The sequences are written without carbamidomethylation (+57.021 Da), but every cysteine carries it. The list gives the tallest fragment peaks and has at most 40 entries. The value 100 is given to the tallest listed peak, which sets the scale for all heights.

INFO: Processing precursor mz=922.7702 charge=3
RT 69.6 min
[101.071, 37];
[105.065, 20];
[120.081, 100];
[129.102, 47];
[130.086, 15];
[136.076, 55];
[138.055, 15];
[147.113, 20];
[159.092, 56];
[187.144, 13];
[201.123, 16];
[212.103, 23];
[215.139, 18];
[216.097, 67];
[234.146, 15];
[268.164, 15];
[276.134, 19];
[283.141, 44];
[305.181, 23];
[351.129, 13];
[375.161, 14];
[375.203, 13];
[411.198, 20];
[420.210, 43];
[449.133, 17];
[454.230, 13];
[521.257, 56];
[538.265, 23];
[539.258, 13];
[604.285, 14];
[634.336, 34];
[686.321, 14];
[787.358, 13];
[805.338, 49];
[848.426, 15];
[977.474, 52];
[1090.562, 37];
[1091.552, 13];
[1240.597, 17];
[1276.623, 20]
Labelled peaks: 147.113 y1 +K; 234.146 y2 +S; 305.181 y3 +A; 420.210 y4 +D; 521.257 y5 +T; 634.336 y6 +L; 848.426 y8 +DV; 977.474 y9 +E; 1090.562 y10 +L; 1276.623 y11 +W; 805.338 b8; 129.102 y1-H2O; 130.086 y1-NH3; 268.164 b3-H2O; 454.230 b5-H2O; 187.144 internal LT-CO; 215.139 internal LT; 276.134 internal QF; 283.141 internal PGQ; 411.198 internal PGQQ; 449.133 internal DM(+15.99)AD; 686.321 internal PGQQFQ; 101.071 Imm-Q; 120.081 Imm-F; 159.092 Imm-W
Putative peptide: ALTADM(+15.99)ADPGQQFQWLEDVLTDASK, 90%
Modified residues: oxidation on M6
Formula: C120H184N30O43S
Monoisotopic mass: 2765.2854 Da
Mass error: +1.2 ppm
Protein: Acid sphingomyelinase-like phosphodiesterase 3b (SMPDL3B, Q92485)
Order not shown by the fragments: A1-D8, P9-Q14, D18-V19

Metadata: The biological material was derived from Homo sapiens. Experimental condition: material: ejaculated spermatozoa. Tandem mass spectra were obtained by HCD.